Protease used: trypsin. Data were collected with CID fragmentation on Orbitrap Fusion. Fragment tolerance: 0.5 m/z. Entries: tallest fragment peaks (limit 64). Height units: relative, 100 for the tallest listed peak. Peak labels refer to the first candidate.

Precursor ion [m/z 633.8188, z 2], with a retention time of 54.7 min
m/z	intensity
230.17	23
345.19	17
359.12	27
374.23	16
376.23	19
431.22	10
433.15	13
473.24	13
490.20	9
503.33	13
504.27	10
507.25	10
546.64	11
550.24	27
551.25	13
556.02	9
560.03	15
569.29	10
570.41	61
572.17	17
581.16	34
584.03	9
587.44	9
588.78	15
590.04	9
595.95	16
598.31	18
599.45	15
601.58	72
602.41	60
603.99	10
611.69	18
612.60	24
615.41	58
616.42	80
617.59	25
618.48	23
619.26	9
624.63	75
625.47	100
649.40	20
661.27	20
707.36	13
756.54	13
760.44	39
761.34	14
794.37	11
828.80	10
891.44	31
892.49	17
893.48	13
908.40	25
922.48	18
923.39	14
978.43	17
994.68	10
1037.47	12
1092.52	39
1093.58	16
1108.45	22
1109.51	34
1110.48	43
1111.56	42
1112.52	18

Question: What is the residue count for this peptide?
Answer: Length: 9 residues.

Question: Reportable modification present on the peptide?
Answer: Yes, namely a TMT 6/10/11-plex tag on the N-terminus.

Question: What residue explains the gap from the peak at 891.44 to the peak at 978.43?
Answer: Subtraction gives 86.99, which matches the residue mass of serine (S) (87.03).

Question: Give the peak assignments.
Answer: 376.23 (y3 +SNR), 507.25 (y4 +M), 707.36 (y6 +TV), 794.37 (y7 +S), 908.40 (y8 +N), 473.24 (b2 +[TMT6plex]-EN), 661.27 (b4 +ST), 760.44 (b5 +V), 891.44 (b6 +M), 978.43 (b7 +S), 1092.52 (b8 +N), 490.20 (y4-NH3), 359.12 (b1 or y3-NH3), 624.63 (precursor-H2O++), 761.34 (b5 13C), 892.49 (b6 13C), 1093.58 (b8 13C)

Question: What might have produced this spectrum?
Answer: [TMT6plex]-ENSTVMSNR
Certainty: firm

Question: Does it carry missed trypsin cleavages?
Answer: None.

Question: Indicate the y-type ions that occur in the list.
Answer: y3, y4, y6, y7 and y8.

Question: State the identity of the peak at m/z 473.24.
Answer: The ion b2 gives the peak at m/z 473.24; it corresponds to the first 2 residues (EN), charge 1+.

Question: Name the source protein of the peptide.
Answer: Very large A-kinase anchor protein (CRYBG3, Q68DQ2), residues 410 to 418.